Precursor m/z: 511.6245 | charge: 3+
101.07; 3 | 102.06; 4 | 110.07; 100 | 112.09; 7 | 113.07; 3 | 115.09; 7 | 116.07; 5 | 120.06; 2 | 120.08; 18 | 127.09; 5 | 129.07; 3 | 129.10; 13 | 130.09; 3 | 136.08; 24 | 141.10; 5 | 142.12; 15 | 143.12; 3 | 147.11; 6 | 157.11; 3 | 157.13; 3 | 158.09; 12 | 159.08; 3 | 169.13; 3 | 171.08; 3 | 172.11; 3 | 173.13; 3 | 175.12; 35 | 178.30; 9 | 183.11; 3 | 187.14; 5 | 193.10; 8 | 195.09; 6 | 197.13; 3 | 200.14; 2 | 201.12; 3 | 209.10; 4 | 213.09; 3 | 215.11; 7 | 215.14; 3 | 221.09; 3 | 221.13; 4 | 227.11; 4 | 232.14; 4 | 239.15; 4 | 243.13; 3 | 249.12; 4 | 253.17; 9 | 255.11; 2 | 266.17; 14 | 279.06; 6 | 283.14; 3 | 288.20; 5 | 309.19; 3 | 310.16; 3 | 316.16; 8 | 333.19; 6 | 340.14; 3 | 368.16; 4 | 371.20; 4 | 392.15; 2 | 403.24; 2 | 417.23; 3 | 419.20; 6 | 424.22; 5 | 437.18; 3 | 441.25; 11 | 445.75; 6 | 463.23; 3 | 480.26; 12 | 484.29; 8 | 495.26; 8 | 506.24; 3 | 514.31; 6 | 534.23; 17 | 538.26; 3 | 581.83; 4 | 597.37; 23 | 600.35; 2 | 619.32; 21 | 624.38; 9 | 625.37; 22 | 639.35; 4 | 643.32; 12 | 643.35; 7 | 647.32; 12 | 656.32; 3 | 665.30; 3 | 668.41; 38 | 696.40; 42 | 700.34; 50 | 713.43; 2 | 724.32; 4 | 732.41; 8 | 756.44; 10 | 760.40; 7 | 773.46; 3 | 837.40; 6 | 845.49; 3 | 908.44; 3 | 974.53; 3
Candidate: VRDM[+31.9898]LILESRIR
Confidence: very likely
Could also be: n/a
Mass error: +0.8 ppm | Intensity explained: 25% | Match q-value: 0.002
Peaks accounted for:
175.12 y1
288.20 y2
266.17 y4^2
773.46 y6
581.83 y9^2
639.35 y10^2
371.20 b3
534.23 b4
647.32 b5
760.40 b6
157.11 y1-18
158.09 y1-17
514.31 y4-17
643.35 y5-17
756.44 y6-17
239.15 b2-17
120.08 b2-17^2
506.24 a4
619.32 a5
732.41 a6
102.06 Imm-E
112.09 Imm-R-17

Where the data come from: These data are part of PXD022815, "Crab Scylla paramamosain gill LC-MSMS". Sample species: Scylla paramamosain. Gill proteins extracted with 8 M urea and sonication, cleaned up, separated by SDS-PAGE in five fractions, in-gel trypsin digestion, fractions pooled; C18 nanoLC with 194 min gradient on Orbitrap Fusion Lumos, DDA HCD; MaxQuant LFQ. The digestion used trypsin. Measured on Orbitrap Fusion Lumos (HCD).